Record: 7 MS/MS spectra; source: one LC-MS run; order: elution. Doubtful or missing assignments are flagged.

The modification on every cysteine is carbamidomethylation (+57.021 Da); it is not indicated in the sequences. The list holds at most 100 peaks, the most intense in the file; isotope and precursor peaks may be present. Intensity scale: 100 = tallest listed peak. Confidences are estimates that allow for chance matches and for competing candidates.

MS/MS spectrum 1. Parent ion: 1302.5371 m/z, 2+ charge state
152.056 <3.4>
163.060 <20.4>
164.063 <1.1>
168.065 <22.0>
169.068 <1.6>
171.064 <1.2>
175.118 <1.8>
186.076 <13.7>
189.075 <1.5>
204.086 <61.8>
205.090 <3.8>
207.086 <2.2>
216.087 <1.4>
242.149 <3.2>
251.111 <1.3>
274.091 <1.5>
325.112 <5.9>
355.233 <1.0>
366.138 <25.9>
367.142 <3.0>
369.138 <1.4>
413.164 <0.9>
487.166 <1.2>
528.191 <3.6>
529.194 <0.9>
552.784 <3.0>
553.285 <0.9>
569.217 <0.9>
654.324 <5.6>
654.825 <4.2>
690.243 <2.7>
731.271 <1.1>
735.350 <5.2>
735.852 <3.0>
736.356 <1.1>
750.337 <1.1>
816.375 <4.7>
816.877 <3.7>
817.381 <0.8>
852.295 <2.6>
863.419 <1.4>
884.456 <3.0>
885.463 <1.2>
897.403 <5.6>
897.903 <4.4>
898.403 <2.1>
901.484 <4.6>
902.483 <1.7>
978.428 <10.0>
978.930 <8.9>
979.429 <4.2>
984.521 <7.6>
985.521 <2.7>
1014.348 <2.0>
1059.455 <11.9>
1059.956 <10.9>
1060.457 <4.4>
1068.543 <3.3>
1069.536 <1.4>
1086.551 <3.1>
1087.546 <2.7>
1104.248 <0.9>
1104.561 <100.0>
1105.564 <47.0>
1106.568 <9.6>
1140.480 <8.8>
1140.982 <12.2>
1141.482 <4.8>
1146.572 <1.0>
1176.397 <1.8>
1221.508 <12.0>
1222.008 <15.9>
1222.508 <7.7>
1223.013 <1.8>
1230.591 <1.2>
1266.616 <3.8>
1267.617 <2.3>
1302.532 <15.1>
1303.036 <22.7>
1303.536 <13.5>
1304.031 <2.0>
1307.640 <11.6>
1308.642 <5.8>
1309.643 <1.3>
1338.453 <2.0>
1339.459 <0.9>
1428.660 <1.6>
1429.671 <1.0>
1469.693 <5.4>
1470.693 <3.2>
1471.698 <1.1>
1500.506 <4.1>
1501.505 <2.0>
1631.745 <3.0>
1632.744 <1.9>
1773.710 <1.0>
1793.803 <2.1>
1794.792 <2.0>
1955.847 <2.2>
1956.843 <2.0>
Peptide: LQLSNGN[Glycan:HexNAc2Hex8]R (high)
Formula: C100H170N16O63
Theoretical neutral mass: 2603.0591 Da
Matched intensity: 67%
Cleavages seen: 3 of 7
Matched peaks:
y(1)	175.12
b(2)	242.15
b(3)	355.23
ox HexNAc-2H2O	168.07
ox HexNAc-H2O	186.08
ox HexNAc	204.09
ox HexHexNAc	366.14
ox Hex2HexNAc	528.19
Y1^2	552.78
Y2^2	654.32
Y3^2	735.35
Y4^2	816.38
Y5^2	897.40
Y0	901.48
Y1	1104.56
Y2	1307.64
Y3	1469.69
Y4	1631.75
Y5	1793.80
parent^2	1302.53
ox HexNAc-2H2O+i	169.07
ox HexNAc+i	205.09
ox HexHexNAc+i	367.14
ox Hex2HexNAc+i	529.19
Y1^2+i	553.29
Y2^2+i	654.83
Y3^2+i	735.85
Y3^2+2i	736.36
Y4^2+i	816.88
Y4^2+2i	817.38
Y5^2+i	897.90
Y5^2+2i	898.40
Y0+i	902.48
Y1+i	1105.56
Y1+2i	1106.57
parent^2+i	1303.04
parent^2+2i	1303.54
parent^2+3i	1304.03
Y2+i	1308.64
Y2+2i	1309.64
Y3+i	1470.69
Y3+2i	1471.70
Y4+i	1632.74
Y5+i	1794.79

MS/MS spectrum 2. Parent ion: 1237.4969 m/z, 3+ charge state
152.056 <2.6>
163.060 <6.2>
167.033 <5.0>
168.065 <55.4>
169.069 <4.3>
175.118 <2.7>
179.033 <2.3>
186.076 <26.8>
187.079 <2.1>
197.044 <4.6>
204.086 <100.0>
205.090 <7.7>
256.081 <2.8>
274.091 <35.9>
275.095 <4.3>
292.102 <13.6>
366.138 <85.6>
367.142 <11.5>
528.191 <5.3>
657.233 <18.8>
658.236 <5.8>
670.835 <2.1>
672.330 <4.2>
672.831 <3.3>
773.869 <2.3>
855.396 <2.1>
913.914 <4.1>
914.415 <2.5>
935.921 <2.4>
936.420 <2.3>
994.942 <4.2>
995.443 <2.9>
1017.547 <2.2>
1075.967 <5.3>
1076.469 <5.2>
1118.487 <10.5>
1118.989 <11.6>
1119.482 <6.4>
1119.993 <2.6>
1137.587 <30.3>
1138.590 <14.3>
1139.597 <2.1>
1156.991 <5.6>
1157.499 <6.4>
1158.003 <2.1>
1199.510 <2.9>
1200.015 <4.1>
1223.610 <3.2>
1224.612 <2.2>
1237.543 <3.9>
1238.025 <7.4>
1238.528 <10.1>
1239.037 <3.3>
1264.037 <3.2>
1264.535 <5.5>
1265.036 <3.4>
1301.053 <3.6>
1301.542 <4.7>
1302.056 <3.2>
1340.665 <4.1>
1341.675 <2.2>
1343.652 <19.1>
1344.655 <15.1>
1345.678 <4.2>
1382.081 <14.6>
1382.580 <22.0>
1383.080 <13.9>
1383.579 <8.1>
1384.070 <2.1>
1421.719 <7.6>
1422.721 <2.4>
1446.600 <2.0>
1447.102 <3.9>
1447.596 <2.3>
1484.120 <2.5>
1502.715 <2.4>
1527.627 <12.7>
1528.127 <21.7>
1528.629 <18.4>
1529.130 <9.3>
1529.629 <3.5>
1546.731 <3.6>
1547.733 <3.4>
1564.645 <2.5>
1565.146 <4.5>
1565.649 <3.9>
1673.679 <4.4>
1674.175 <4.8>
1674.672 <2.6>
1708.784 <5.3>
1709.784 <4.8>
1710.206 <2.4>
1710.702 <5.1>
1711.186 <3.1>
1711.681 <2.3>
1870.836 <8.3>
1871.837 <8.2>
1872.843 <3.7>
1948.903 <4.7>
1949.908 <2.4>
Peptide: NN[Glycan:HexNAc5Hex6NeuAc2]HTASILDR (high)
Formula: C144H236N24O88
Theoretical neutral mass: 3709.4730 Da
Matched intensity: 53%
Cleavages seen: 1 of 9
Matched peaks:
y(1)	175.12
ox HexNAc-2H2O	168.07
ox HexNAc-H2O	186.08
ox HexNAc	204.09
ox NeuAc-H2O	274.09
ox NeuAc	292.10
ox HexHexNAc	366.14
ox Hex2HexNAc	528.19
ox HexHexNAcNeuAc	657.23
Y1^2	672.33
Y2^2	773.87
Y4^2	935.92
Y1	1343.65
Y2	1546.73
Y3	1708.78
Y4	1870.84
ox HexNAc-2H2O+i	169.07
ox HexNAc-H2O+i	187.08
ox HexNAc+i	205.09
ox NeuAc-H2O+i	275.10
ox HexHexNAc+i	367.14
ox HexHexNAcNeuAc+i	658.24
Y1^2+i	672.83
Y4^2+i	936.42
Y1+i	1344.66
Y2+i	1547.73
Y3+i	1709.78
Y4+i	1871.84
Y4+2i	1872.84

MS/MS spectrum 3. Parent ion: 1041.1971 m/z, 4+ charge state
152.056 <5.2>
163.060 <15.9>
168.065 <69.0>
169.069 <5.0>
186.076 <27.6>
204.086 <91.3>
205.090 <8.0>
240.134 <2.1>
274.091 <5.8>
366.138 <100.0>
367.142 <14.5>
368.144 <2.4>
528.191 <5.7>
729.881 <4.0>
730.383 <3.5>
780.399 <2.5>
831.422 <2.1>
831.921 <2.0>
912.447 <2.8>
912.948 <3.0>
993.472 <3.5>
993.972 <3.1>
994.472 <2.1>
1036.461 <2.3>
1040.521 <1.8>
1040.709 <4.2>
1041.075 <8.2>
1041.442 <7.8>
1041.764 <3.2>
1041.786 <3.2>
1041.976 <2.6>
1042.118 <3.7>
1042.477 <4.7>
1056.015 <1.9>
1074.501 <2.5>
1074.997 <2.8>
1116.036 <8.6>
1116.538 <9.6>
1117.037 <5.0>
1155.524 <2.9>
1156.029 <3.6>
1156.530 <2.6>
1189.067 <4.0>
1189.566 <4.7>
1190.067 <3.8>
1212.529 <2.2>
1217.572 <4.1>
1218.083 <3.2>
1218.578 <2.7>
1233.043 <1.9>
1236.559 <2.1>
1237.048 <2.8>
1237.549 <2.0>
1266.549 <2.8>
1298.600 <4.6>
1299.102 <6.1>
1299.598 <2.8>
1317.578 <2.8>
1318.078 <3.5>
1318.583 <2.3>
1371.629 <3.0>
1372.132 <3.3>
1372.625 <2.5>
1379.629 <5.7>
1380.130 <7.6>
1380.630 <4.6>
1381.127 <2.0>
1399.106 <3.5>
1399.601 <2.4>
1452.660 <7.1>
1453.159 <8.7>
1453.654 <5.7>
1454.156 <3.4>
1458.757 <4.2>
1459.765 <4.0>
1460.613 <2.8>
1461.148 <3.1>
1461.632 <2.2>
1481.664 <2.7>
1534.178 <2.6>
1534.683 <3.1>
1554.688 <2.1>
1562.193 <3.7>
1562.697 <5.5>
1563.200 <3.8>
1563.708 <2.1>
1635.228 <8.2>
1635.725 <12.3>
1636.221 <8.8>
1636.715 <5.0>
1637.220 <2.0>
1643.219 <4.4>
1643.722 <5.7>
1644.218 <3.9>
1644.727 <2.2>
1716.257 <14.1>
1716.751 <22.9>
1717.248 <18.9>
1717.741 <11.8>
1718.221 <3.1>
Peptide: VASVININPNTTHSTGSCR, glycosylated (about 2134 Da of glycan, composition uncertain) (high)
Matched peaks:
b(3)-H2O	240.13
ox HexNAc-2H2O	168.07
ox HexNAc-H2O	186.08
ox HexNAc	204.09
ox HexHexNAc	366.14
ox Hex2HexNAc	528.19
Y1^2	1116.04
Y1+Fuc^2	1189.07
Y2^2	1217.57
Y3^2	1298.60
Y4^2	1379.63
ox HexNAc-2H2O+i	169.07
ox HexNAc+i	205.09
ox HexHexNAc+i	367.14
ox HexHexNAc+2i	368.14
Y1^2+i	1116.54
Y1^2+2i	1117.04
Y1+Fuc^2+i	1189.57
Y1+Fuc^2+2i	1190.07
Y2^2+i	1218.08
Y2^2+2i	1218.58
Y3^2+i	1299.10
Y3^2+2i	1299.60
Y4^2+i	1380.13
Y4^2+2i	1380.63
Y4^2+3i	1381.13

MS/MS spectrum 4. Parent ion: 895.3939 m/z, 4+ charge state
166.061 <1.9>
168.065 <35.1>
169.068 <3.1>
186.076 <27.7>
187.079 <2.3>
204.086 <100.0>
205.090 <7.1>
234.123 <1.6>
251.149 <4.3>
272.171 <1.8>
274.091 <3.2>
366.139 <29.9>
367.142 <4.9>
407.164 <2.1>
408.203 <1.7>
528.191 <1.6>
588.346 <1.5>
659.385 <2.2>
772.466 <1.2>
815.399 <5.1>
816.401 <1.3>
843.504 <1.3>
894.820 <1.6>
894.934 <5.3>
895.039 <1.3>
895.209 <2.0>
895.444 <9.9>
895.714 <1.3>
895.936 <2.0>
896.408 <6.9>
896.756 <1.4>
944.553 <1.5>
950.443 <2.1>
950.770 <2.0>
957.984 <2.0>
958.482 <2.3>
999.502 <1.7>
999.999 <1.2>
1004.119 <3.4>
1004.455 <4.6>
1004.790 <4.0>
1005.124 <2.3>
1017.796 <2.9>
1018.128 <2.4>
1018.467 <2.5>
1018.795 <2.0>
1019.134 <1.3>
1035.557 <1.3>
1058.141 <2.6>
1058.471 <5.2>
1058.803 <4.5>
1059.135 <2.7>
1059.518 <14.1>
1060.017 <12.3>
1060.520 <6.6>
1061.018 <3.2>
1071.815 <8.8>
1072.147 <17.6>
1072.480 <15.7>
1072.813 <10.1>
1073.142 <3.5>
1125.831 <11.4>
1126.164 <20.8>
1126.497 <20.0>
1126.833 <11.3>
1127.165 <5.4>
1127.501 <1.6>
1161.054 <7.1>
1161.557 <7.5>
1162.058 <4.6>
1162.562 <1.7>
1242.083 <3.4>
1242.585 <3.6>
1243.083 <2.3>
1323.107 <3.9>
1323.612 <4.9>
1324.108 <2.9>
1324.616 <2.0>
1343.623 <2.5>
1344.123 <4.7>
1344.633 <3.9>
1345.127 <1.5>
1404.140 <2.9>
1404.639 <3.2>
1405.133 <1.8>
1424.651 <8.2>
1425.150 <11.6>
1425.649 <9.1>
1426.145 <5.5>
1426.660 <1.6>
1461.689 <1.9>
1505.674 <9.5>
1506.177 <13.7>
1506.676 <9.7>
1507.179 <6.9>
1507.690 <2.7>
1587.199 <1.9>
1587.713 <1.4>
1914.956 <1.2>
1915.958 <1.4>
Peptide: IHMDCSNLTALATSKPR plus an N-glycan near 1664 Da; its composition is open (high)
Matched peaks:
y(2)	272.17
y(5)	588.35
y(6)	659.39
y(7)	772.47
y(8)	843.50
y(9)	944.55
b(2)	251.15
ox HexNAc-2H2O	168.07
ox HexNAc-H2O	186.08
ox HexNAc	204.09
ox HexHexNAc	366.14
ox Hex2HexNAc	528.19
Y0^2	957.98
Y1^2	1059.52
Y2^2	1161.05
Y3^2	1242.08
Y4^2	1323.11
Y5^2	1404.14
Y0	1914.96
ox HexNAc-2H2O+i	169.07
ox HexNAc-H2O+i	187.08
ox HexNAc+i	205.09
ox HexHexNAc+i	367.14
Y0^2+i	958.48
Y1^2+i	1060.02
Y1^2+2i	1060.52
Y1^2+3i	1061.02
Y2^2+i	1161.56
Y2^2+2i	1162.06
Y2^2+3i	1162.56
Y3^2+i	1242.59
Y3^2+2i	1243.08
Y4^2+i	1323.61
Y4^2+2i	1324.11
Y4^2+3i	1324.62
Y5^2+i	1404.64
Y5^2+2i	1405.13
Y0+i	1915.96

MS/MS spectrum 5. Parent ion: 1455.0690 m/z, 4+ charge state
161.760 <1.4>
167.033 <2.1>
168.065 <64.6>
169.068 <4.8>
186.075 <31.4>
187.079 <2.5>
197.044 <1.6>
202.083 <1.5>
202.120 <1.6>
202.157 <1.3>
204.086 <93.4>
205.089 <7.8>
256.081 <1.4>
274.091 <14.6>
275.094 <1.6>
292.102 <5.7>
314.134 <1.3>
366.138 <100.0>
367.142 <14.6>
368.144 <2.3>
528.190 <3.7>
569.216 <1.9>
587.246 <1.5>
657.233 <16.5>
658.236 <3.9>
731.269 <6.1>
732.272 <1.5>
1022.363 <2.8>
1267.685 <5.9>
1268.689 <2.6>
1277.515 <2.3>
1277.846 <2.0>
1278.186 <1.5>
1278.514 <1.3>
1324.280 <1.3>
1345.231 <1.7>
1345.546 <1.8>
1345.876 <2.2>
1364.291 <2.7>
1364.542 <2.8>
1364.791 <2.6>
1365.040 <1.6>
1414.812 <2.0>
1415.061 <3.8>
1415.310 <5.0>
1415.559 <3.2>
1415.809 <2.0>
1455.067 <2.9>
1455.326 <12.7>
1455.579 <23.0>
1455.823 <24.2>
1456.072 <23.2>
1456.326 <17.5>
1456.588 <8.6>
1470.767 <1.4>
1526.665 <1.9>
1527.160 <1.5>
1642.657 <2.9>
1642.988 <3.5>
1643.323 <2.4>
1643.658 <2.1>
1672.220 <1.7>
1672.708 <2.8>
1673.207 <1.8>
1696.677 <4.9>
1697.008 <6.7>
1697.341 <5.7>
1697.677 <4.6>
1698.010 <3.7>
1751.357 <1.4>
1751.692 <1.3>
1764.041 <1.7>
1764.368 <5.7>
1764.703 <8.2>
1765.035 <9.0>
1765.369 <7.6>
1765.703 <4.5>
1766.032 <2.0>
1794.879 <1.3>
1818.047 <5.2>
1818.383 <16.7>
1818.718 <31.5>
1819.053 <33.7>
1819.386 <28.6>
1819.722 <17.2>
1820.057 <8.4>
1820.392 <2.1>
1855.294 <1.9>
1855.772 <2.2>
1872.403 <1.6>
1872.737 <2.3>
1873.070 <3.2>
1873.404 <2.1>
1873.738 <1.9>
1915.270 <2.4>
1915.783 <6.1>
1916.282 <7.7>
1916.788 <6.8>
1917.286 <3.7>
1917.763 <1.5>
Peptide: no confident match

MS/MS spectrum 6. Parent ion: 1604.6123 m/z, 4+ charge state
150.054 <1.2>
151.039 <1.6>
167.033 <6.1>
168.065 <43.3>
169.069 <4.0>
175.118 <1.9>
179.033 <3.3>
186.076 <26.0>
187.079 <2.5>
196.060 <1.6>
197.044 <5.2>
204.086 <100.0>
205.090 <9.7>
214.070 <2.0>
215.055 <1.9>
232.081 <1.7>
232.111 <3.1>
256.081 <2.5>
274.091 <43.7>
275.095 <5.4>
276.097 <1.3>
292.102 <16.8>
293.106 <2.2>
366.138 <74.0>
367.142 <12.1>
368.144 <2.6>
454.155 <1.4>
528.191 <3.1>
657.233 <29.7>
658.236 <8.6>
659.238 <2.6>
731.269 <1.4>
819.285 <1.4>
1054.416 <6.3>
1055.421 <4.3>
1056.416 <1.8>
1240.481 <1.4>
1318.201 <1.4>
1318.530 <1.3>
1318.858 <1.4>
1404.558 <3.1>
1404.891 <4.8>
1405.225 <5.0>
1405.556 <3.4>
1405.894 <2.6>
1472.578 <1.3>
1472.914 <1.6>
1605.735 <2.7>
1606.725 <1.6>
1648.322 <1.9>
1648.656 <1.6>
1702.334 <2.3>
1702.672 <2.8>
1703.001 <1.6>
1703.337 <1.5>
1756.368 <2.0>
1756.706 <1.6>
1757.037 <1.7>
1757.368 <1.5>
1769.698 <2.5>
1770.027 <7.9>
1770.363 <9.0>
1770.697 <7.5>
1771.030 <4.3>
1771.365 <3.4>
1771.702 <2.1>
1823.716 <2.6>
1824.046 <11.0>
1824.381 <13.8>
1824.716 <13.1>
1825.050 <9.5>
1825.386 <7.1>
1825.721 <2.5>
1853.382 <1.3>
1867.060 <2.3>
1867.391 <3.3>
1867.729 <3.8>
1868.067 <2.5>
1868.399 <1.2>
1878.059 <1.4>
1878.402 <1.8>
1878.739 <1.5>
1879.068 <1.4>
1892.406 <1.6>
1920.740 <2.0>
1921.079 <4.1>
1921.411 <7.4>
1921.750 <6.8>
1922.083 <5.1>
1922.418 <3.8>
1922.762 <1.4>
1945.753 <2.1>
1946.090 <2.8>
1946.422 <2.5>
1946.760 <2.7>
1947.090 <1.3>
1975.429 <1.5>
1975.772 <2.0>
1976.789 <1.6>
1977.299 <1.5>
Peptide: no peptide assigned

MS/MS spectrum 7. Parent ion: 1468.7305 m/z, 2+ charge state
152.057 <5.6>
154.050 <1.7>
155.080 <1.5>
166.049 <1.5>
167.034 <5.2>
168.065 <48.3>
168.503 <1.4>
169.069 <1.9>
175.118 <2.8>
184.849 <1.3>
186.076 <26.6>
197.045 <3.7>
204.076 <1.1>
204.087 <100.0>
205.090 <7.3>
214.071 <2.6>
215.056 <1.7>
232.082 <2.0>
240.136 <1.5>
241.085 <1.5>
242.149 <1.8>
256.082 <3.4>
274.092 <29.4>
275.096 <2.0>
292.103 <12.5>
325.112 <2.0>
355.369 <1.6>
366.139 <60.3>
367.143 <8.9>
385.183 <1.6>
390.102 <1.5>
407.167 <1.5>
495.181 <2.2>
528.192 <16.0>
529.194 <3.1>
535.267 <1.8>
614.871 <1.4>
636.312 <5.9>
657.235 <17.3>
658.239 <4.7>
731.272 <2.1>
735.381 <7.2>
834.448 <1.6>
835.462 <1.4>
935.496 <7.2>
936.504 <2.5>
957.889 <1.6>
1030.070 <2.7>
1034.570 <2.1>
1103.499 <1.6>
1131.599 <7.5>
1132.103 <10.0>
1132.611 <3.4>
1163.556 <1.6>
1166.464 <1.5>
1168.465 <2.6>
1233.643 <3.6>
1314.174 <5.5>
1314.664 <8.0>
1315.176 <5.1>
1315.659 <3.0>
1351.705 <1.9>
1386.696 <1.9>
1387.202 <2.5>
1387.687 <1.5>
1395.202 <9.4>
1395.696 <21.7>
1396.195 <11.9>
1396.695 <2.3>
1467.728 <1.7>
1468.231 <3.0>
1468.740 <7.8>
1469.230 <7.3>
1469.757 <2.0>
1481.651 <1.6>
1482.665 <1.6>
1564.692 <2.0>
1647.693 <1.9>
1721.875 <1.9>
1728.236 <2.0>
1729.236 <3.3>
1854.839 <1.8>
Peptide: GIASVLQELNVTVVTSLCR plus an N-glycan near 876 Da; its composition is open, taking the precursor as the M+1 isotope peak (high)
Matched peaks:
y(1)	175.12
y(4)	535.27
y(5)	636.31
y(6)	735.38
y(7)	834.45
y(8)	935.50
y(9)	1034.57
b(3)	242.15
ox HexNAc-2H2O	168.07
ox HexNAc-H2O	186.08
ox HexNAc	204.09
ox HexHexNAc	366.14
ox Hex2HexNAc	528.19
Y0^2	1030.07
Y3^2	1314.17
Y4^2	1395.20
parent^2	1468.23
ox HexNAc-2H2O+i	169.07
ox HexNAc+i	205.09
ox HexHexNAc+i	367.14
ox Hex2HexNAc+i	529.19
y(8)+i	936.50
Y4^2+i	1395.70
Y4^2+2i	1396.20
Y4^2+3i	1396.70
parent^2+i	1468.74
parent^2+2i	1469.23

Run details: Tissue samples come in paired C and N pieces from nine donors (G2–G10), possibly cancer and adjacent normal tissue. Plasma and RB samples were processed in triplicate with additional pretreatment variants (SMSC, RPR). Digestion was done with trypsin. The fragments were produced by HCD.